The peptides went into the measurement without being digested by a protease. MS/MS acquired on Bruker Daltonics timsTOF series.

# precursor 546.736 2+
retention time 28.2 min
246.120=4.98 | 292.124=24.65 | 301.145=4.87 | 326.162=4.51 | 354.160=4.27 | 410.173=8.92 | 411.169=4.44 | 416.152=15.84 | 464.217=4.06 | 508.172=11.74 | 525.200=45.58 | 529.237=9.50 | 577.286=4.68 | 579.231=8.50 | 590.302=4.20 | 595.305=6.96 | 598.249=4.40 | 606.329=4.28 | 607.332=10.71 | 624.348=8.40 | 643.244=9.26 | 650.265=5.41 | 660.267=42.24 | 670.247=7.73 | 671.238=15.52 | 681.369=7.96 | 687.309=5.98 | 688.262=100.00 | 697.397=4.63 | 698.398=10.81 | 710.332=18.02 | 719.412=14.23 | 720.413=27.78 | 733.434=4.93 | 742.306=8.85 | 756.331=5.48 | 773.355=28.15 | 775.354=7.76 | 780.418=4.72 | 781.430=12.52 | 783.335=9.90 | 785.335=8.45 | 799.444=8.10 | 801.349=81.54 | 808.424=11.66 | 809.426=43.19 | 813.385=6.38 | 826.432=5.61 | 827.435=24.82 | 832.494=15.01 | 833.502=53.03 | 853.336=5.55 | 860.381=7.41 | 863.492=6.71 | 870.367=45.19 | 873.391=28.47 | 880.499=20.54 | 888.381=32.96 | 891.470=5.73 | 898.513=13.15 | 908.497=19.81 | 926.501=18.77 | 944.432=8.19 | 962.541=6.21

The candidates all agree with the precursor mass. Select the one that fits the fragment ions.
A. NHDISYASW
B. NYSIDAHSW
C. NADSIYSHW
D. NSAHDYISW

D
A count of matched b and y ions gives 3 for A, 3 for B, 1 for C and 6 for D.

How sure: 0.99
Assigned peaks: 292.124 (y(2)), 410.173 (b(4)), 411.169 (b(4) isotope), 416.152 (internal HDY), 508.172 (b(5)-NH3), 525.200 (b(5)), 529.237 (internal HDYI), 660.267 (a(6)), 670.247 (b(6)-H2O), 671.238 (b(6)-NH3), 688.262 (b(6)), 773.355 (a(7)), 783.335 (b(7)-H2O), 801.349 (b(7)), 860.381 (a(8)), 870.367 (b(8)-H2O), 873.391 (y(7)-H2O), 888.381 (b(8))
Further peaks fit a co-eluting peptide: EEIIRGQVF (2+, m/z 545.79): 606.329 (y(5)), 719.412 (y(6)), 826.432 (b(7)), 832.494 (y(7))